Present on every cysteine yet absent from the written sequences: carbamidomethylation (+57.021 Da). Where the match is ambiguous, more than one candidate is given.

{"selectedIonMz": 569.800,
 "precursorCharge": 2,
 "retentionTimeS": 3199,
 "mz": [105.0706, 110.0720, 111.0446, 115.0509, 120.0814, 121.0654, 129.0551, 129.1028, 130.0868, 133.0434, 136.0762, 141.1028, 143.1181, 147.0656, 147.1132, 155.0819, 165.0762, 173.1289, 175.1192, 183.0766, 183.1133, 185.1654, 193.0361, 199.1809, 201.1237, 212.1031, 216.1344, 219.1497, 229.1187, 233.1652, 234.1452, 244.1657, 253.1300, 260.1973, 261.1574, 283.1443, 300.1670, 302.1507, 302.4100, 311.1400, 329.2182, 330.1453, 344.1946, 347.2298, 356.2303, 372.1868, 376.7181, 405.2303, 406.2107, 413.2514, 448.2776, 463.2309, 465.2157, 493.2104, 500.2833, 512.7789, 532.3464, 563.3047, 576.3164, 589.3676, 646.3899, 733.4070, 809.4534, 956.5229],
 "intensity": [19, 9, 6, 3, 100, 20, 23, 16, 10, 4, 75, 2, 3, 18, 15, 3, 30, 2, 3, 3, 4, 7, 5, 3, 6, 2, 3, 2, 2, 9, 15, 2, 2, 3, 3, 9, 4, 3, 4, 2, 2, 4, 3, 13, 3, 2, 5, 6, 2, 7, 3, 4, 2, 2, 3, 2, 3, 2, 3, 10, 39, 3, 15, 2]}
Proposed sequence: [-17.0265]-QAFYGK[+114.0429]LSK (prob. 99%)
Modifications: cyclisation to pyroglutamate on the N-terminus and a diglycine remnant of ubiquitin on K6; Chemical formula: C53H79N13O15; Theoretical neutral mass: 1137.5819 Da; Intensity explained: 65%; Protein match: Polycomb group protein ASXL1 (ASXL1, Q8IXJ9); Species: Homo sapiens; Residues whose order the peaks leave open: Q1-A2
Marked peaks: Imm-F (120.0814), Imm-Y (136.0762), y5 (646.3899), y1-H2O (129.1028), y6 (809.4534), y1 (147.1132), y2 (234.1452), y3 (347.2298), y4 (589.3676), y1-NH3 (130.0868), internal FY-CO (283.1443), internal GK[+114.0429]L (413.2514), internal LS (201.1237), y6^2 (405.2303), internal LS-H2O (183.1133), internal YGK[+114.0429] (463.2309), internal GK[+114.0429] (300.1670), b3 (330.1453), a2 (155.0819), a3 (302.1507), y2-H2O (216.1344), internal YGK[+114.0429]L (576.3164), internal GK[+114.0429]LS (500.2833), b2 (183.0766), internal K[+114.0429]L (356.2303), a4 (465.2157), internal FY (311.1400), internal LS-CO (173.1289), y3-H2O (329.2182), b4 (493.2104), y7 (956.5229)

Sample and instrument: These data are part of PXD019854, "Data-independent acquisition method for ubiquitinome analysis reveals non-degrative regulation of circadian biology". Material from Homo sapiens was analysed. The sample: strain: U2OS; material: cells; treatment: MG132 (proteasome inhibitor); dose: 10 µM; time: 4 h; medium: DMEM with 10% fetal bovine serum; extract: diGly (K-ε-GG) antibody enrichment; fraction: pool P2. The peptides come from proteins digested with trypsin. Recorded with HCD fragmentation (instrument: Q Exactive).